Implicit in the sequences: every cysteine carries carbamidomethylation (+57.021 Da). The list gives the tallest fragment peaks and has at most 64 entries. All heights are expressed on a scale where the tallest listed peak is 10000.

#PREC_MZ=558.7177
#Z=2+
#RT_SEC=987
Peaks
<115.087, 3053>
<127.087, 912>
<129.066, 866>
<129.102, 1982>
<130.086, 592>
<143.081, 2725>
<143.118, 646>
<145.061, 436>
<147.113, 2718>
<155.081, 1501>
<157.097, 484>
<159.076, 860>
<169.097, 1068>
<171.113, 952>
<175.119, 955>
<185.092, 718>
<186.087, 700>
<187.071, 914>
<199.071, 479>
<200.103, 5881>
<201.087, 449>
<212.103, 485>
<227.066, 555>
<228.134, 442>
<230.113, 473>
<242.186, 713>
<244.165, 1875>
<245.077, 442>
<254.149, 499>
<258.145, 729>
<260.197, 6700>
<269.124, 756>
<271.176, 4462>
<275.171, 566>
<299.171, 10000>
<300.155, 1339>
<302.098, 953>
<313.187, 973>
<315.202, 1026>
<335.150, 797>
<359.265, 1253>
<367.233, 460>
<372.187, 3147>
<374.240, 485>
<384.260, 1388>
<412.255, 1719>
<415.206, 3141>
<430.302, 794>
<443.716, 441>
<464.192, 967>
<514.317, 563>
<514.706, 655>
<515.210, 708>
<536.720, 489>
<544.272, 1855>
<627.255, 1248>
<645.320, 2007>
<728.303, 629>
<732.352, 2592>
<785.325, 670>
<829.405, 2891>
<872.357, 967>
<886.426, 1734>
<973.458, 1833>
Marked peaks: 175.119 is y(1) | 335.150 is y(2) | 464.192 is y(3) | 627.255 is y(4) | 728.303 is y(5) | 785.325 is y(6) | 872.357 is y(7) | 245.077 is b(2) | 227.066 is b(2)-H2O
Candidate: EDSGTYECR (0.90)
Modifications: only the fixed ones | Chemical formula: C43H65N13O20S | Precursor error: +1.7 ppm | Intensity explained: 8% | Protein match: Neuroplastin (NPTN, A0A3Q1LL79) | Precursor neutral mass: 1115.421 Da | Peptide ends: one end was not made by the enzyme | Residues whose order the peaks leave open: E1-D2

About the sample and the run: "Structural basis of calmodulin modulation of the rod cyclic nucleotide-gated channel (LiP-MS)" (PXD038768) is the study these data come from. Organism(s): Bos taurus. Recorded for this sample: material: rod outer segment membranes. Proteolysis: trypsin. The measurements used Orbitrap Exploris 480 as the mass spectrometer and HCD for fragmentation.